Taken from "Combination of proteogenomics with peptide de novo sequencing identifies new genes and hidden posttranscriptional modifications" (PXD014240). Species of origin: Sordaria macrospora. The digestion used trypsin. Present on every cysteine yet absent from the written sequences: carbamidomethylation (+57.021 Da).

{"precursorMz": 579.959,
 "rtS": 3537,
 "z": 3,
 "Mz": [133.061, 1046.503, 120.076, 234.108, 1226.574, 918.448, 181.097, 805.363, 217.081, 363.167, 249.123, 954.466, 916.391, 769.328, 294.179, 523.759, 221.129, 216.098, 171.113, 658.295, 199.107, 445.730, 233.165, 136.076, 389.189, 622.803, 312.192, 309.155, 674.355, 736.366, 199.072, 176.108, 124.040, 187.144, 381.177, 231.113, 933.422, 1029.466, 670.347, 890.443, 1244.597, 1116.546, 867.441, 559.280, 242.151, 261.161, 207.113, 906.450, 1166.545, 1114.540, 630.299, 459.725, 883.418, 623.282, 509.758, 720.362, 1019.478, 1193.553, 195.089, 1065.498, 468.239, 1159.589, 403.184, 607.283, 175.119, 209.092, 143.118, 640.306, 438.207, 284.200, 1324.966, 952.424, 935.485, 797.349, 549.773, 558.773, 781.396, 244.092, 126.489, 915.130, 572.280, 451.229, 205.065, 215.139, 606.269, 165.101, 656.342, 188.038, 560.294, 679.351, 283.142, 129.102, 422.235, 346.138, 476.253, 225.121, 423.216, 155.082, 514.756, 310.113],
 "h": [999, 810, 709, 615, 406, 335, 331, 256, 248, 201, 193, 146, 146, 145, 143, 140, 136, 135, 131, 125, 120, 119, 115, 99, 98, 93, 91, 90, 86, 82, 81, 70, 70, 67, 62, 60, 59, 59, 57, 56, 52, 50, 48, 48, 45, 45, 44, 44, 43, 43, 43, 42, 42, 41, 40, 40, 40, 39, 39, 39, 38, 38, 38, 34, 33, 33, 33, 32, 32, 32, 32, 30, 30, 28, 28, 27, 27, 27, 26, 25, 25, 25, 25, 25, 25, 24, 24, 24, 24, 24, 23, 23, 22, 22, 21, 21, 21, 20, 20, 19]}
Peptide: HGDKGYFIQPTIFTN
P(correct): 0.99
Mods: none
Calculated mass: 1736.8522 Da
Intensity explained: 66%
Cleavages seen: 12 of 14
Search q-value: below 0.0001
Protein match: Aldehyde dehydrogenase (SMACR_08869, A0A8S8ZEQ2)
Location: 372-386
Organism: Sordaria macrospora
What each peak is: y1 133.061, y2 234.108, y3 381.177, b2 195.089, b3 310.113, b4 438.207, b6 658.295, b7 805.363, b7(2+) 403.184, b8 918.448, b8(2+) 459.725, b9 1046.503, b9(2+) 523.759, b10(2+) 572.280, b11 1244.597, b11(2+) 622.803, b12(2+) 679.351, y2-H2O 216.098, y2-NH3 217.081, y3-H2O 363.167, y4-H2O 476.253, y6-H2O 674.355, b9-NH3 1029.466, b9-H2O(2+) 514.756, b11-H2O 1226.574, b12-H2O(2+) 670.347, a6 630.299, int PT-CO 171.113, int PT-H2O 181.097, int TI-CO 187.144, int PT 199.107, int TI 215.139, int FT-CO 221.129, int FT-H2O 231.113, int FI-CO 233.165, int IQ 242.151, int FT 249.123, int FI 261.161, int PTI-H2O 294.179, int PTI 312.192, immonium Y 136.076